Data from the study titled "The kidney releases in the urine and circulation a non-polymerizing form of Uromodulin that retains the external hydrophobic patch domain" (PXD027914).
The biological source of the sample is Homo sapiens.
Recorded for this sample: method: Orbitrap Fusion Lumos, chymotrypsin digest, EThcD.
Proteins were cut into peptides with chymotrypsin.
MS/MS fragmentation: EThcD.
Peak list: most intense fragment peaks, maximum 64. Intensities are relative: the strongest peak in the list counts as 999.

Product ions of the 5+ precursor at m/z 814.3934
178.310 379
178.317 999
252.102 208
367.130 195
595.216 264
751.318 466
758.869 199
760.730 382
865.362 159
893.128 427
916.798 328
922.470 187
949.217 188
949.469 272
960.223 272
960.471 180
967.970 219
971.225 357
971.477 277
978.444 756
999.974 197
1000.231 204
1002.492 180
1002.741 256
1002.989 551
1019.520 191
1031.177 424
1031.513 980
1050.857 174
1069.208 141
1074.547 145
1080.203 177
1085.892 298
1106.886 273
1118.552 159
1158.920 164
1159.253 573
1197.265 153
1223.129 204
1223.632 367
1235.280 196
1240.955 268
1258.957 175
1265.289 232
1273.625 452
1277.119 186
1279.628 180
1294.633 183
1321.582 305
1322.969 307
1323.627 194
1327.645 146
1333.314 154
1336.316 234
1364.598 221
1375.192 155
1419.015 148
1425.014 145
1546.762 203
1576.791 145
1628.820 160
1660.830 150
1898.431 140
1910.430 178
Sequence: SM(ox)DNNRNLDLDSIIAEVKAQYEEIAQRSRAEAESW
Confidence in the match: 0.90
Modified residues: oxidation on M2 | Elemental formula: C170H271N51O63S | Calculated mass: 4066.9291 Da | Error: +0.4 ppm | Bond coverage: 14 of 34 | Precursor neutral mass: 4066.931 Da | Order taken from the database: D9-L10, I13-K18, A19-E22, E23-R27, S28-E33, S34-W35
Peak assignments: 893.128 -> y(23)+++, 960.471 -> y(25)+++, 1327.645 -> y(34)+++, 758.869 -> z(13)++, 916.798 -> z(24)+++, 1031.177 -> z(27)+++, 1106.886 -> z(29)+++, 1158.920 -> z(30)+++, 252.102 -> c(2)+, 367.130 -> c(3)+, 595.216 -> c(5)+, 751.318 -> c(6)+, 865.362 -> c(7)+, 978.444 -> c(8)+, 1321.582 -> c(11)+, 1031.513 -> c(18)++, 1277.119 -> c(22)++, 1050.857 -> c(27)+++, 1265.289 -> c(33)+++, 1159.253 -> z(30)+++ iso1